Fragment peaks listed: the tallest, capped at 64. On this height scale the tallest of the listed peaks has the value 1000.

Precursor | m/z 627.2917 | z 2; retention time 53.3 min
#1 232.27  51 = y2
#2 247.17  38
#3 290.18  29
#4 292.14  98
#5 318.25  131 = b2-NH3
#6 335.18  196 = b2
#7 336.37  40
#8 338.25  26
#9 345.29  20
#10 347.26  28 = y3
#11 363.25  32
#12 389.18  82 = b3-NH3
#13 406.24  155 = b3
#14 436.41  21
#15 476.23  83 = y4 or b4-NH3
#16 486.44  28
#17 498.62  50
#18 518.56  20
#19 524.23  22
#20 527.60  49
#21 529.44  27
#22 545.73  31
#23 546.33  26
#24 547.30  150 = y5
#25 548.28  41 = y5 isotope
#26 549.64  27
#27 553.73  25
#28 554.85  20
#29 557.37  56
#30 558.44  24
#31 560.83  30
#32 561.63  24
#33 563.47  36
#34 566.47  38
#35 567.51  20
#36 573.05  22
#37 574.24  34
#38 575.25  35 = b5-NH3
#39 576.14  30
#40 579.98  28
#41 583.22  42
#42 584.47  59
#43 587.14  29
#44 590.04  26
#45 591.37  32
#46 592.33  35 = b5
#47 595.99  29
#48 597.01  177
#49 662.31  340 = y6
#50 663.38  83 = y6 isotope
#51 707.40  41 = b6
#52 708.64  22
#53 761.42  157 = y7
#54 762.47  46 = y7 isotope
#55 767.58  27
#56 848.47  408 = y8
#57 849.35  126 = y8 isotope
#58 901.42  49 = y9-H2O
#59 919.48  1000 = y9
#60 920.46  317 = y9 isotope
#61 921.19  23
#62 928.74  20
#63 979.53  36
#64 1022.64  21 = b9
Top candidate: YK[Carbamyl]ASVDAEDGR (good, 90%)
Modified residues: carbamylation on K2
Calculated mass: 1252.5684 Da
Mass error: +0.4 ppm
Explained intensity: 71%
Stretches of unproven order: Y1-K2, A7-E8, G10-R11

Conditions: The study covers Triticum aestivum and [Pennisetum] glaucum subsp. monodii. The sample: extract: total protein, SDS-PAGE pre-fractionated, in-gel tryptic digest. Proteins were cut into peptides with trypsin. Tandem mass spectra were obtained on LTQ Orbitrap Elite by means of CID fragmentation. Fragments were measured at unit resolution, so match them within 0.5 m/z.